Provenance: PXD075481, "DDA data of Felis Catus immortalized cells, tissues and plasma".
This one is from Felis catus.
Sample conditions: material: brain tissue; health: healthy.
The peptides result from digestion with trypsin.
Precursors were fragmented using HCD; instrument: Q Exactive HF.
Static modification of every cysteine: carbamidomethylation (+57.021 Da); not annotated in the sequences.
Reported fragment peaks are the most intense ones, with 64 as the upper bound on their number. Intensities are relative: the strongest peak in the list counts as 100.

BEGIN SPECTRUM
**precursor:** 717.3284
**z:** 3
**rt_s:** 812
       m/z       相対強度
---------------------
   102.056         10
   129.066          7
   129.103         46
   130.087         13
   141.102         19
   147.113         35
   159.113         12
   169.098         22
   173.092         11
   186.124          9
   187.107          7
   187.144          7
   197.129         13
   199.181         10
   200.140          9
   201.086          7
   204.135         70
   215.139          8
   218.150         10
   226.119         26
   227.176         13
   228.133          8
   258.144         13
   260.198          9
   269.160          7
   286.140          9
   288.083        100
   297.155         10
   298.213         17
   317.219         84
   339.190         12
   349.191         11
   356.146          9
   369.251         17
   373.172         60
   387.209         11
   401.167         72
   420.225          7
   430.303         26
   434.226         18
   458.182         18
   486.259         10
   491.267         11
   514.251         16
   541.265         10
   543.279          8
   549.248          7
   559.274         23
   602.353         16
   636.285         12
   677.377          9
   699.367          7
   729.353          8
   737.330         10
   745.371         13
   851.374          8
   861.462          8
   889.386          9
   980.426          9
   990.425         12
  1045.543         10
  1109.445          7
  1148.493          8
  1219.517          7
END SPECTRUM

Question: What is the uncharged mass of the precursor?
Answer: 2148.963 Da, which is the difference m/z − 1.00728 multiplied by 3.

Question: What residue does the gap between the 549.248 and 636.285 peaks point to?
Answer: They sit 87.037 apart, and that matches serine (S) (residue mass 87.032).

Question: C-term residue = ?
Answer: Residue: lysine (K).

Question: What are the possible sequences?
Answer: SVKEDSVPAGAEENTSDSAEK (99%)

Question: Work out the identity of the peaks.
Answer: imm E 102.056, y1-18 129.103, y1-17 130.087, y1 147.113, a2 159.113, b2-18 169.098, b2 187.107, int. PAG 226.119, y2-18 258.144, int. PAGA 297.155, int. KED 373.172, y4 434.226, b5-18 541.265, y5 549.248, b5 559.274, y6 636.285, y7 737.330, b7 745.371, y8 851.374, y9 980.426, y10 1109.445, y12-18 1219.517

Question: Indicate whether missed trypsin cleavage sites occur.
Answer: 1, on the C-terminal side of K3.

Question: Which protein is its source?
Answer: Brain enriched myelin associated protein 1 (BCAS1, A0ABI7WJM5), residues 414 to 434.

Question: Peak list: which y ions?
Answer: y1, y4, y5, y6, y7, y8, y9 and y10.

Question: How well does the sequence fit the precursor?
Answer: Error in ppm: -1.2 (calculated m/z 717.3292).